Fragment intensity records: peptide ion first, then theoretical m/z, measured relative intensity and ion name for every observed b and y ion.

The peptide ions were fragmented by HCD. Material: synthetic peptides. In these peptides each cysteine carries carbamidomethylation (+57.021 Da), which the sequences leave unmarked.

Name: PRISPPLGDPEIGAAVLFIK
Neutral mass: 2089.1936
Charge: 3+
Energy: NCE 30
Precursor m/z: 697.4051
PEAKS
(933.515,1.00)(b9) (818.513,0.84)(y8) (785.933,0.81)(b16(2+)) (579.350,0.57)(y11(2+)) (700.880,0.36)(b14(2+)) (931.598,0.25)(y9)
(580.309,0.24)(b11(2+)) (467.261,0.24)(b9(2+)) (761.492,0.23)(y7) (1159.611,0.22)(b11) (324.695,0.22)(b6(2+)) (454.277,0.16)(b4)
(276.169,0.15)(b5(2+)) (1157.693,0.15)(y11) (147.113,0.14)(y1) (515.788,0.12)(b10(2+)) (665.362,0.11)(b13(2+)) (665.374,0.11)(y13(2+))
(690.455,0.10)(y6) (1060.640,0.09)(y10) (636.851,0.09)(b12(2+)) (260.197,0.09)(y2) (520.349,0.07)(y4) (407.265,0.07)(y3)
(381.237,0.07)(b7(2+)) (818.969,0.07)(y16(2+)) (409.748,0.06)(b8(2+)) (619.418,0.06)(y5) (842.475,0.06)(b17(2+)) (1329.741,0.05)(y13)
(1400.753,0.05)(b14) (367.245,0.04)(b3) (254.161,0.02)(b2)
END

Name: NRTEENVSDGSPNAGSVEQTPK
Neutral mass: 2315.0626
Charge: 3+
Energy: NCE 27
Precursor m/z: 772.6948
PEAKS
(564.288,1.00)(y11(2+)) (1189.508,0.61)(b11) (1127.569,0.51)(y11) (845.436,0.48)(y8) (843.396,0.27)(b7) (744.327,0.23)(b6)
(916.473,0.19)(y9) (1045.454,0.16)(b9) (244.166,0.16)(y2) (1030.516,0.14)(y10) (602.314,0.13)(y5) (736.324,0.13)(b14(2+))
(788.415,0.11)(y7) (930.428,0.11)(b8) (422.201,0.11)(b7(2+)) (1102.476,0.10)(b10) (551.742,0.09)(b10(2+)) (701.383,0.09)(y6)
(595.258,0.08)(b11(2+)) (630.284,0.08)(b5) (345.213,0.08)(y3) (372.667,0.08)(b6(2+)) (465.717,0.07)(b8(2+)) (737.344,0.06)(y15(2+))
(473.272,0.05)(y4) (501.242,0.05)(b4) (523.231,0.05)(b9(2+)) (607.804,0.05)(y12(2+)) (1271.623,0.04)(y13) (1386.650,0.03)(y14)
(1214.601,0.03)(y12) (643.784,0.03)(b12(2+)) (1473.682,0.02)(y15) (372.199,0.02)(b3) (147.113,0.01)(y1) (271.151,0.01)(b2)
END

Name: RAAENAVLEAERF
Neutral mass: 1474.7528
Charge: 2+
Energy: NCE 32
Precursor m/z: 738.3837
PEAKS
(655.844,1.00)(b12(2+)) (954.500,0.94)(b9) (522.267,0.87)(y4) (712.374,0.78)(b7) (322.187,0.66)(y2) (1154.580,0.46)(b11)
(825.458,0.41)(b8) (428.225,0.41)(b4) (1048.542,0.32)(y9) (613.305,0.29)(b6) (1319.659,0.28)(y12) (764.394,0.23)(y6)
(1025.537,0.21)(b10) (413.233,0.19)(b8(2+)) (1248.622,0.18)(y11) (477.754,0.18)(b9(2+)) (542.268,0.18)(b5) (356.690,0.14)(b7(2+))
(934.499,0.13)(y8) (863.462,0.13)(y7) (651.310,0.11)(y5) (166.086,0.10)(y1) (1177.585,0.09)(y10) (299.183,0.08)(b3)
(228.146,0.07)(b2) (307.156,0.07)(b6(2+)) (513.272,0.05)(b10(2+)) (451.230,0.05)(y3)
END

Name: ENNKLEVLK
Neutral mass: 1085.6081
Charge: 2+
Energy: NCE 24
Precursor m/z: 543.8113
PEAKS
(147.113,1.00)(y1) (601.392,0.79)(y5) (260.197,0.66)(y2) (940.510,0.59)(b8) (827.426,0.46)(b7) (479.290,0.46)(y8(2+))
(843.530,0.42)(y7) (359.265,0.40)(y3) (488.308,0.35)(y4) (728.357,0.29)(b6) (729.487,0.20)(y6) (244.093,0.19)(b2)
(422.269,0.17)(y7(2+)) (599.315,0.13)(b5) (358.136,0.05)(b3) (365.247,0.05)(y6(2+)) (486.231,0.04)(b4)
END

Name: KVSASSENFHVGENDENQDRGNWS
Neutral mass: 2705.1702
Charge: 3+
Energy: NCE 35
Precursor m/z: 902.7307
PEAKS
(619.295,1.00)(y5) (1105.466,0.70)(y9) (950.458,0.69)(b9) (228.171,0.57)(b2) (976.423,0.49)(y8) (878.867,0.39)(y15(2+))
(544.262,0.37)(b10(2+)) (803.389,0.33)(b8) (1520.600,0.29)(y13) (237.140,0.29)(b5(2+)) (862.380,0.27)(y7) (1334.536,0.23)(y11)
(1240.011,0.23)(y22(2+)) (734.322,0.22)(y6) (1220.493,0.21)(y10) (801.363,0.20)(b15(2+)) (292.129,0.12)(y2) (315.203,0.12)(b3)
(1117.460,0.11)(y19(2+)) (386.240,0.10)(b4) (1160.976,0.08)(y20(2+)) (689.346,0.08)(b7) (473.272,0.07)(b5) (1196.495,0.06)(y21(2+))
(560.304,0.06)(b6) (1463.578,0.06)(y12) (593.796,0.05)(b11(2+)) (922.906,0.05)(b17(2+))
END

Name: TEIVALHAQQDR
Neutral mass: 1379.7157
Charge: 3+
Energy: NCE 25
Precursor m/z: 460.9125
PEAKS
(575.820,1.00)(y10(2+)) (519.278,0.55)(y9(2+)) (231.098,0.48)(b2) (469.744,0.33)(y8(2+)) (377.683,0.14)(y6(2+)) (434.225,0.11)(y7(2+))
(640.341,0.11)(y11(2+)) (617.300,0.11)(y5) (754.359,0.09)(y6) (344.182,0.05)(b3) (938.480,0.04)(y8) (546.263,0.04)(y4)
(175.119,0.03)(y1) (867.443,0.02)(y7) (418.204,0.02)(y3) (290.146,0.01)(y2) (443.250,0.01)(b4) (1037.549,0.01)(y9)
(514.287,0.01)(b5) (382.719,0.01)(b7(2+)) (309.154,0.01)(y5(2+)) (627.371,0.01)(b6)
END

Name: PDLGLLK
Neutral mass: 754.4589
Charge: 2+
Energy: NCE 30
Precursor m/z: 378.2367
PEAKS
(658.413,1.00)(y6) (260.197,0.84)(y2) (147.113,0.59)(y1) (496.277,0.39)(b5) (543.386,0.31)(y5) (383.193,0.27)(b4)
(213.087,0.22)(b2) (430.302,0.20)(y4) (373.281,0.04)(y3) (609.361,0.02)(b6)
END

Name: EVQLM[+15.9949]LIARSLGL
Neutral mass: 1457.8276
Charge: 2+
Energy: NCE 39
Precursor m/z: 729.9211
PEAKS
(729.462,1.00)(y7) (616.378,0.66)(y6) (842.546,0.55)(y8) (357.177,0.27)(b3) (545.341,0.18)(y5) (989.581,0.16)(y9)
(189.123,0.13)(y2) (229.118,0.12)(b2) (132.102,0.10)(y1) (1102.665,0.07)(y10) (470.261,0.06)(b4) (1230.724,0.04)(y11)
END

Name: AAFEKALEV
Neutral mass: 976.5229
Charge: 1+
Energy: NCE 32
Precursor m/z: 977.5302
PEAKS
(618.325,1.00)(b6) (731.409,0.44)(b7) (419.193,0.37)(b4) (290.150,0.37)(b3) (547.287,0.27)(b5) (860.451,0.22)(b8)
(559.345,0.19)(y5) (688.388,0.06)(y6) (143.081,0.03)(b2) (835.456,0.02)(y7)
END

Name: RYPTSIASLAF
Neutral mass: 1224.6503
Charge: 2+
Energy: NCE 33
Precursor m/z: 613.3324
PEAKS
(876.457,1.00)(b8) (166.086,0.81)(y1) (237.123,0.64)(y2) (989.541,0.49)(b9) (605.304,0.46)(b5) (395.216,0.41)(b7(2+))
(718.388,0.37)(b6) (789.425,0.34)(b7) (438.732,0.32)(b8(2+)) (1060.579,0.24)(b10) (359.698,0.24)(b6(2+)) (320.172,0.06)(b2)
(518.272,0.05)(b4) (350.207,0.03)(y3) (495.274,0.02)(b9(2+)) (530.793,0.02)(b10(2+)) (437.239,0.01)(y4) (303.156,0.01)(b5(2+))
(508.277,0.01)(y5)
END

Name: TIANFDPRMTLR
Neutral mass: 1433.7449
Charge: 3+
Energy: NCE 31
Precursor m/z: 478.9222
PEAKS
(387.226,1.00)(y6(2+)) (610.814,0.46)(y10(2+)) (215.139,0.06)(b2) (175.119,0.06)(y1) (575.295,0.05)(y9(2+)) (667.356,0.02)(y11(2+))
(520.291,0.02)(y4) (286.176,0.01)(b3) (1046.509,0.01)(b9)
END

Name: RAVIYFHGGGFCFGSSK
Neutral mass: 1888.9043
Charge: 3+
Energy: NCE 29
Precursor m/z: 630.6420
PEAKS
(750.430,1.00)(b6) (1003.430,0.72)(y10) (570.748,0.44)(y11(2+)) (444.248,0.36)(b7(2+)) (603.361,0.34)(b5) (472.759,0.23)(b8(2+))
(946.409,0.19)(y9) (683.330,0.19)(b12(2+)) (147.113,0.17)(y1) (234.145,0.15)(y2) (440.298,0.14)(b4) (785.375,0.12)(b14(2+))
(378.198,0.11)(y4) (529.780,0.11)(b10(2+)) (501.269,0.11)(b9(2+)) (1140.489,0.09)(y11) (685.297,0.08)(y6) (889.387,0.08)(y8)
(321.177,0.07)(y3) (525.267,0.07)(y5) (887.489,0.07)(b7) (828.891,0.06)(b15(2+)) (756.864,0.05)(b13(2+)) (832.366,0.05)(y7)
(644.282,0.04)(y12(2+)) (872.407,0.02)(b16(2+)) (725.814,0.02)(y13(2+)) (1205.621,0.02)(b11) (867.409,0.02)(y16(2+)) (302.184,0.01)(b5(2+))
(327.214,0.01)(b3) (375.719,0.01)(b6(2+)) (1287.557,0.01)(y12)
END

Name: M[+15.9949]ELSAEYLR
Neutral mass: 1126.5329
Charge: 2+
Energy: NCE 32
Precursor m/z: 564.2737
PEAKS
(738.378,1.00)(y6) (851.462,0.62)(y7) (288.203,0.38)(y2) (277.085,0.34)(b2) (451.266,0.31)(y3) (175.119,0.28)(y1)
(651.346,0.27)(y5) (390.169,0.23)(b3) (580.309,0.15)(y4) (980.505,0.12)(y8) (477.201,0.03)(b4)
END